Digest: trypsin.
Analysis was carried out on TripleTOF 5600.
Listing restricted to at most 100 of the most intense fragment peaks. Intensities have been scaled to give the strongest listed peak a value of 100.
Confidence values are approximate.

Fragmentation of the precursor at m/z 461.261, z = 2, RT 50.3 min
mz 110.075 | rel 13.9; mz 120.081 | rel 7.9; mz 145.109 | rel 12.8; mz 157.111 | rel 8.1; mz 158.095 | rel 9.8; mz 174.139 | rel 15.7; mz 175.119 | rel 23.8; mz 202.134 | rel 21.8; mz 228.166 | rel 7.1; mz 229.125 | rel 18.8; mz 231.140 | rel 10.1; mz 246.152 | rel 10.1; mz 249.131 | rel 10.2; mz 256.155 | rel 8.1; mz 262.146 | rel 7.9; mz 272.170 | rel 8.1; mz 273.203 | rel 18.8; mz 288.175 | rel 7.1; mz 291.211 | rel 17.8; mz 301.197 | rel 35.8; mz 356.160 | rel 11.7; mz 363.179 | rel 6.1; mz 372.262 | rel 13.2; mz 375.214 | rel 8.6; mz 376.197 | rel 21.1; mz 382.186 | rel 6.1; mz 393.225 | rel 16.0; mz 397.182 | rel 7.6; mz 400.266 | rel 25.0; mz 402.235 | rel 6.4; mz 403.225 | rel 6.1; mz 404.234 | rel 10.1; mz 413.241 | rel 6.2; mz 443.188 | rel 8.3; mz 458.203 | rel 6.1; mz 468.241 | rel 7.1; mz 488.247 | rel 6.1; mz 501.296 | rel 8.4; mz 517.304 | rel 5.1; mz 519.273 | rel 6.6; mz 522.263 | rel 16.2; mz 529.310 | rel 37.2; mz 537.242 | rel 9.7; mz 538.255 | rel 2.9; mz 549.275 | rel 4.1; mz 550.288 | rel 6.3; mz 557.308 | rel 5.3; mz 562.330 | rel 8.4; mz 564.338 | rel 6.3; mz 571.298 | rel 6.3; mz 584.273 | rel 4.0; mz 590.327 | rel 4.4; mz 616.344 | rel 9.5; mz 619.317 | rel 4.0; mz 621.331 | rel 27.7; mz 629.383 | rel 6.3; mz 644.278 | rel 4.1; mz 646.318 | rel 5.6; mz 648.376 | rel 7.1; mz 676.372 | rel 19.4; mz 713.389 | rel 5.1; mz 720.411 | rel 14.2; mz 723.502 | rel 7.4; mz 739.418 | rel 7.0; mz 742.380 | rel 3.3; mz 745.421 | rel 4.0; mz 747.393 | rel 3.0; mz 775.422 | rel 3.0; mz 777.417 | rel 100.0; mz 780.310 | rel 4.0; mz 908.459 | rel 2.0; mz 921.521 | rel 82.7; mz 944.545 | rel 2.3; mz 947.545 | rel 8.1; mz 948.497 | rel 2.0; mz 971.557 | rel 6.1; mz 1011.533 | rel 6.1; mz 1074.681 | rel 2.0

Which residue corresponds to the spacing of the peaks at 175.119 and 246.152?
Difference 71.033, in line with alanine (A) (residue mass 71.037).

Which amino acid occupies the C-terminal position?
It is arginine (R).

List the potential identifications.
(+144.10)-GVVEFAR
Probability correct: 99%

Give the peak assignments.
y1 175.12, y2 246.15, y3 393.23, y4 522.26, y5 621.33, y6 720.41, b1 202.13, b2 301.20, b3 400.27, b4 529.31, b5 676.37, y1-NH3 158.10, y2-NH3 229.13, y3-H2O 375.21, y3-NH3 376.20, a1 174.14, a2 273.20, precursor 921.52, immonium F 120.08, whole tag 145.11

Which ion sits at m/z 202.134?
The identity of the m/z 202.134 peak is b1: the first residue (G), charge 1+.